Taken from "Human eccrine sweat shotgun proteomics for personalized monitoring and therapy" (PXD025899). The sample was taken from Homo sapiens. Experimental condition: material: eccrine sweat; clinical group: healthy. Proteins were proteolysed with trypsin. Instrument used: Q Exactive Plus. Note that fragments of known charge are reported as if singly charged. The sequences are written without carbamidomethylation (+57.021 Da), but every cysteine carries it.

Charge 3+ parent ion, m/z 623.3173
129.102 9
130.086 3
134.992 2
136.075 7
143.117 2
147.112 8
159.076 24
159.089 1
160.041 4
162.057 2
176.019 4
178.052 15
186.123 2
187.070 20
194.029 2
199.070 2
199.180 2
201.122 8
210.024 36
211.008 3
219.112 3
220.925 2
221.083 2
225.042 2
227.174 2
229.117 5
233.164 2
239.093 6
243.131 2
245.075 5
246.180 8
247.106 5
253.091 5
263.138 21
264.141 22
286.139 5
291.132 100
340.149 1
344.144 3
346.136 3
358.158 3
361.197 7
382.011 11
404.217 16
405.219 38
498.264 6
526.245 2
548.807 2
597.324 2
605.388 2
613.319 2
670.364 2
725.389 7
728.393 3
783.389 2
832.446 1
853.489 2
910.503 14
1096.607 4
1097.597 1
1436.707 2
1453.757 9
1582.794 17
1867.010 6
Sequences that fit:
  DAVEDLESVGKGAVHDVK: 0.99
Modified residues: none; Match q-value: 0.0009; Taxon: Homo sapiens; Observed mass: 1866.930 Da; Order not fixed by the main ion series: D1-A2, D5-E7, S8-V9, G12-V14, H15-D16
Annotation:
147.112 → y1
246.180 → y2
498.264 → y4
725.389 → y7
853.489 → y8
910.503 → y9
1096.607 → y11
548.807 → y11^2+
1453.757 → y14
1582.794 → y15
187.070 → b2
286.139 → b3
129.102 → y1-18
130.086 → y1-17
783.389 → y15-17^2+
159.076 → a2
340.149 → internal-EDL-18
344.144 → internal-VED
358.158 → internal-EDL